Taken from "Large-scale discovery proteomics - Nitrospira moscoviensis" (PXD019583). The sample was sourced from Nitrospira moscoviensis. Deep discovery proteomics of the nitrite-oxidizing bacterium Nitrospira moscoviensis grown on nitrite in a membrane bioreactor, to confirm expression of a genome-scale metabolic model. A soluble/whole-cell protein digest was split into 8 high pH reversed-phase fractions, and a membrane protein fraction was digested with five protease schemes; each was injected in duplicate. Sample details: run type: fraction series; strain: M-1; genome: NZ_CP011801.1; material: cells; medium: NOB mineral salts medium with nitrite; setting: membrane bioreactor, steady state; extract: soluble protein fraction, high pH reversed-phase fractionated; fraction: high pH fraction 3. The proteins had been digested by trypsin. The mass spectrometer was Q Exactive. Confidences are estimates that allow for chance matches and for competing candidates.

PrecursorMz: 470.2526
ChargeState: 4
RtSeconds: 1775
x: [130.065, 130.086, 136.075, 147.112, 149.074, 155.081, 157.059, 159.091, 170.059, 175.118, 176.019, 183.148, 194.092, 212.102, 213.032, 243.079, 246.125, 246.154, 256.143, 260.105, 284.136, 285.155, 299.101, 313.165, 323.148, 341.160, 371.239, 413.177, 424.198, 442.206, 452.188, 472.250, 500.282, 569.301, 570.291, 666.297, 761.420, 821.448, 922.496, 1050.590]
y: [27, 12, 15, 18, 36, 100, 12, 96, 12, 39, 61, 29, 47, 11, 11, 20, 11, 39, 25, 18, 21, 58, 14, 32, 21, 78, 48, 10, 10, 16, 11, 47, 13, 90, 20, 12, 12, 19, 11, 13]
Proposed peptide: MQPIERPVETKPPEAR
Estimated confidence: 90%
Modified residues: none; Formula: C81H136N24O25S; Theoretical neutral mass: 1876.9829 Da; Intensity explained: 27%; Cleavages seen: 6 of 15; Species: Nitrospira moscoviensis; Stretches of unproven order: M1-Q2, I4-K11, P13-E14
Fragment matches:
m/z 175.118: y1
m/z 246.154: y2
m/z 472.250: y4
m/z 569.301: y5
m/z 285.155: y5++
m/z 761.420: y13++
m/z 260.105: b2
m/z 243.079: b2-NH3